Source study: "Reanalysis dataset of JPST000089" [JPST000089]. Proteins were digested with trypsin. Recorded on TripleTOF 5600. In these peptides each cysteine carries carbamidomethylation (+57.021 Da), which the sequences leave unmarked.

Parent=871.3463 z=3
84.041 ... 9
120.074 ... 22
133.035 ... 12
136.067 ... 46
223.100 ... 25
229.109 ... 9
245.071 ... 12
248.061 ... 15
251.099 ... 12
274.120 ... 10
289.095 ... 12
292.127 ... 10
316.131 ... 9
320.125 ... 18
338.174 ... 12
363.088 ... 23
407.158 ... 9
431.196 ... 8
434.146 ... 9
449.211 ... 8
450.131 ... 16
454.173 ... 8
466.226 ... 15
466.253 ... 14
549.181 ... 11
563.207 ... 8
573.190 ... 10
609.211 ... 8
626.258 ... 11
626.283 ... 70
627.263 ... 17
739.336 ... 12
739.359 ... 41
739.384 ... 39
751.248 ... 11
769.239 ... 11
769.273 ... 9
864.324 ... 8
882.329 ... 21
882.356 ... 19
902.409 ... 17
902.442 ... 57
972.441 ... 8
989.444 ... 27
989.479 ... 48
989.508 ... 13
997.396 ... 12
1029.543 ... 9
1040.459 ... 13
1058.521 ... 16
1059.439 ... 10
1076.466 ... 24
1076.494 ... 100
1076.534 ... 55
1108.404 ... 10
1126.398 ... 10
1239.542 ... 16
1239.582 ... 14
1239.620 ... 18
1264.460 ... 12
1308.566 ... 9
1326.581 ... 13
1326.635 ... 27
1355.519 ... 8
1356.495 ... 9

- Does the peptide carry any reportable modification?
  Modifications to report: none.

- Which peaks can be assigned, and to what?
    626.283 y4
  739.359 y5
  902.409 y6
  989.444 y7
  1076.494 y8
  1239.542 y9
  1326.581 y10
  320.125 b3
  407.158 b4
  769.239 b7
  882.329 b8
  1126.398 b10
  449.211 y3-NH3
  972.441 y7-NH3
  1059.439 y8-NH3
  1308.566 y10-H2O
  549.181 b5-H2O
  751.248 b7-H2O
  864.324 b8-H2O
  1108.404 b10-H2O
  292.127 a3
  450.131 internal SCSD

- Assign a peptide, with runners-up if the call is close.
  DGFSCSDIDECSYSSYLCQYR (almost certain, 99%)

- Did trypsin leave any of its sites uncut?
  Count: 0.

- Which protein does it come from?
  EGF-containing fibulin-like extracellular matrix protein 2 (EFEMP2, O95967), residues 237 to 257.

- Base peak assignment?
  At m/z 1076.494 the ion is y8, which denotes the last 8 residues (SSYLCQYR), charge 1+.